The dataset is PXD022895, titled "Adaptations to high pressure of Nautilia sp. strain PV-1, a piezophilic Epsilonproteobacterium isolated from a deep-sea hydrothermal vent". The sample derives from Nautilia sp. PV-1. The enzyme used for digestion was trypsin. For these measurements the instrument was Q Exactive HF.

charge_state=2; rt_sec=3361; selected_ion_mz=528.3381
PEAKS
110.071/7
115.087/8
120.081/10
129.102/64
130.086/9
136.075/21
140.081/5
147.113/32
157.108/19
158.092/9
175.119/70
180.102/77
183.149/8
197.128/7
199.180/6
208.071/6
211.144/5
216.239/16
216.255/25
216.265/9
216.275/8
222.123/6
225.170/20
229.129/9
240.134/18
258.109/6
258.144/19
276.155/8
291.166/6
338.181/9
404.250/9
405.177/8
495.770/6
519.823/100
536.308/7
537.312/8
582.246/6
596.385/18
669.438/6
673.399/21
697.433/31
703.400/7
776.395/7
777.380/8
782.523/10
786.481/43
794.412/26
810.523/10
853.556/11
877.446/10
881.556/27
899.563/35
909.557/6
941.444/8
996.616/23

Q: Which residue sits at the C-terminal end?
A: Arginine, R.

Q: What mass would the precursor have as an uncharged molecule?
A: Evaluating 2 × (m/z − 1.00728) gives 1054.662 Da.

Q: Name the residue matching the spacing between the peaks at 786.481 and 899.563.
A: The spacing comes out at 113.082. That corresponds to leucine or isoleucine (L/I), residue mass 113.084.

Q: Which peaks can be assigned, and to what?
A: 157.108 is y1-18 | 158.092 is y1-17 | 175.119 is y1 | 229.129 is y2-17 | 519.823 is p-17(2+) | 596.385 is b5 | 669.438 is a6 | 673.399 is y6 | 697.433 is b6 | 782.523 is a7 | 786.481 is y7 | 810.523 is b7 | 853.556 is a8 | 881.556 is b8 | 899.563 is y8

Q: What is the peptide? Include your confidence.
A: RIIVNTLAR, secure

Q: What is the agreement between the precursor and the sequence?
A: The calculated m/z comes out at 528.3378, for an error of +0.5 ppm.